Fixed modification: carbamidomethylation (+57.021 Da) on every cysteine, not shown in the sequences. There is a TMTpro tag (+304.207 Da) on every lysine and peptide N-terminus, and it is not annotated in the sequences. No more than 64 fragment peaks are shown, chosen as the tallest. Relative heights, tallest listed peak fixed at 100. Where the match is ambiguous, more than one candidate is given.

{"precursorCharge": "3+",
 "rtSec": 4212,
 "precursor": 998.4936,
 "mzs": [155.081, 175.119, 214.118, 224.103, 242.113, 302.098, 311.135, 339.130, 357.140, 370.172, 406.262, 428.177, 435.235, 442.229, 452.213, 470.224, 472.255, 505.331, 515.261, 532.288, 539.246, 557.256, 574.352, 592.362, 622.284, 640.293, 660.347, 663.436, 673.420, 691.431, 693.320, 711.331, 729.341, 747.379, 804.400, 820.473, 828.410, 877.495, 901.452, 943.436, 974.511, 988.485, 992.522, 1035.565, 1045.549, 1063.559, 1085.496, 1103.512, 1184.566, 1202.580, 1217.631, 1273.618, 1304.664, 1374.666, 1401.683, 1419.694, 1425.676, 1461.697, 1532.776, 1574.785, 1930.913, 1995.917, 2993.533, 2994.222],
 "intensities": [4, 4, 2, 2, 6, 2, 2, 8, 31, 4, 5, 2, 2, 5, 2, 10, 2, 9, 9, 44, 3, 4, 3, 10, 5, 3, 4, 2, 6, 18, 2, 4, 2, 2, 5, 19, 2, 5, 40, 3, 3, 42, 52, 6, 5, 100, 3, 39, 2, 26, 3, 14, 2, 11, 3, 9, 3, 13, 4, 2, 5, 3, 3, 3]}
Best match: TVSVEGDAPGSDLSTAVDSPGSQPPYR
P(correct): 0.99
Other candidates: n/a
Formula: C121[13C]7H202N32[15N]2O48 | Monoisotopic mass: 2992.4586 Da | Intensity explained: 92% | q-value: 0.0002 | Measured neutral mass: 2992.459 Da | Stretches of unproven order: P9-G10, P25-Y26
Peak labels: internal PG at 155.081, y1 at 175.119, internal PGS-H2O at 224.103, internal PGS at 242.113, internal EGD at 302.098, internal PGSD at 357.140, internal PGSQ at 370.172, b1 at 406.262, y3 at 435.235, y8-H2O^2 at 442.229, internal PGSDL at 470.224, b2 at 505.331, y4-NH3 at 515.261, y4 at 532.288, internal PGSDLS at 557.256, b3-H2O at 574.352, b3 at 592.362, y5 at 660.347, a4 at 663.436, b4-H2O at 673.420, b4 at 691.431, y6 at 747.379, y7 at 804.400, b5 at 820.473, b6 at 877.495, y8 at 901.452, b7-H2O at 974.511, y9 at 988.485, b7 at 992.522, a8 at 1035.565, b8-H2O at 1045.549, b8 at 1063.559, y10-H2O at 1085.496, y10 at 1103.512, y11-H2O at 1184.566, y11 at 1202.580, b10 at 1217.631, y12 at 1273.618, b11 at 1304.664, y13 at 1374.666, b12-H2O at 1401.683, b12 at 1419.694, y14 at 1461.697, b13 at 1532.776, y15 at 1574.785, y19 at 1930.913

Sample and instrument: The material is from Rattus norvegicus. Experimental condition: material: hippocampus; time: young adult (8 weeks old at start); tmt mix: ethanol gavage and water gavage rats; fraction: 11. The protease used was trypsin. The data come from Q Exactive HF.